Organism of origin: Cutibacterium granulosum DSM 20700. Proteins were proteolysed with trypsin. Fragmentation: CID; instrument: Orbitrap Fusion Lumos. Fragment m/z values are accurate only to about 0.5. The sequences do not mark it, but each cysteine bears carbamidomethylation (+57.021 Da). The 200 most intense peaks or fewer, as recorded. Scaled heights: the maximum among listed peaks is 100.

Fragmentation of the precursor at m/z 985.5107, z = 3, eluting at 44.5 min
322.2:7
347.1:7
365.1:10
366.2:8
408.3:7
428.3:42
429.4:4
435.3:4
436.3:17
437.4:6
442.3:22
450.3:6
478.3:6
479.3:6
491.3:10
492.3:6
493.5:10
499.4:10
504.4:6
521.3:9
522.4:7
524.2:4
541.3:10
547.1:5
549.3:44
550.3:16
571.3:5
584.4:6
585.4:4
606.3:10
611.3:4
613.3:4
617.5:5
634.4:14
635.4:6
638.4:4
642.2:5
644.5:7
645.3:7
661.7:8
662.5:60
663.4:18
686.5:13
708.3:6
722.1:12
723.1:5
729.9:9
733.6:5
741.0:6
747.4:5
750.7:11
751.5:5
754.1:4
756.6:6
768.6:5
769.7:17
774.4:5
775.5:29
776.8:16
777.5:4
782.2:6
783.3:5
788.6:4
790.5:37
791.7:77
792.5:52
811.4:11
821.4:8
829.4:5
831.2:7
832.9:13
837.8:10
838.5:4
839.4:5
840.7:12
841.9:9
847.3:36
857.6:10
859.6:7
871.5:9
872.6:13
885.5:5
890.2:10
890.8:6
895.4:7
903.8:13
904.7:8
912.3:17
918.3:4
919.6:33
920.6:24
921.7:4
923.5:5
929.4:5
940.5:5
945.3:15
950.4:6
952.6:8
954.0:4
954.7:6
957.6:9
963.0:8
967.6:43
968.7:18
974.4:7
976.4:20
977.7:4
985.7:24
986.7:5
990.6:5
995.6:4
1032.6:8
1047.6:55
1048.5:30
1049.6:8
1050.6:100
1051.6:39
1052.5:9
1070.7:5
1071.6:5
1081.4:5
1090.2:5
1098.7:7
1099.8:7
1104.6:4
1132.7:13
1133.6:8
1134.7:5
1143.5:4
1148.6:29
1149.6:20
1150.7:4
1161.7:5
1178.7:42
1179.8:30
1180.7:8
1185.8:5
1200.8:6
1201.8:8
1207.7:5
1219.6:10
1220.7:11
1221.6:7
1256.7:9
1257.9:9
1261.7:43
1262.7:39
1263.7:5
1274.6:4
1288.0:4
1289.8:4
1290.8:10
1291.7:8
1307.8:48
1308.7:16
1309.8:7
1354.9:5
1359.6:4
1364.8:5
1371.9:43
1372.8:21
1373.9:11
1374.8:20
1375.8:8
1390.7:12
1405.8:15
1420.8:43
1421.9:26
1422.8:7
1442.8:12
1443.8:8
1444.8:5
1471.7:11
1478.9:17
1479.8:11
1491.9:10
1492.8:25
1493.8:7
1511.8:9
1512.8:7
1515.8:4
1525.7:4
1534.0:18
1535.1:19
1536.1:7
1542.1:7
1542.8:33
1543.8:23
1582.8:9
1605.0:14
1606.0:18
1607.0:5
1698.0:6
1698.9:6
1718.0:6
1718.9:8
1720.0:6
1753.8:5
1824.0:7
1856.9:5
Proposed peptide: RGVEVPHPLISAN(+0.98)AHIITPYHQTMDR picked at isotope +1
Match probability: 0.90
Modified residues: deamidation on N13; Share of listed intensity explained: 27%; Neutral mass: 2953.510 Da (M+1 peak)
Peak annotations:
y8+: 1047.6
y9+ +T: 1148.6
y10+ +I: 1261.7
y11+ +I: 1374.8
y12+ +H: 1511.8
y13+ +A: 1582.8
y14+ +N(+0.98): 1698.0
y19++: 1090.2
b4+: 442.3
b5+ +V: 541.3
b6+ +P: 638.4
b7+ +H: 775.5
b8+ +P: 872.6
b9++ +L: 493.5
b10+ +I: 1098.7
b11+ +S: 1185.8
b13+ +AN(+0.98): 1371.9
b13++: 686.5
b14+ +A: 1442.8
b14++: 722.1
b15++ +H: 790.5
b16++ +I: 847.3
b17++ +I: 903.8
y14-H2O++: 840.7
y18-H2O++: 1032.6
b9-H2O+: 967.6
b18-H2O++: 945.3
a9+: 957.6
b12+ or y22++: 1256.7
b9-H2O+ iso1: 968.7
y8+ iso1: 1048.5
y9+ iso1: 1149.6
y10+ iso1: 1262.7
b13+ iso1: 1372.8
y11+ iso1: 1375.8
b14+ iso1: 1443.8
y12+ iso1: 1512.8
y14+ iso1: 1698.9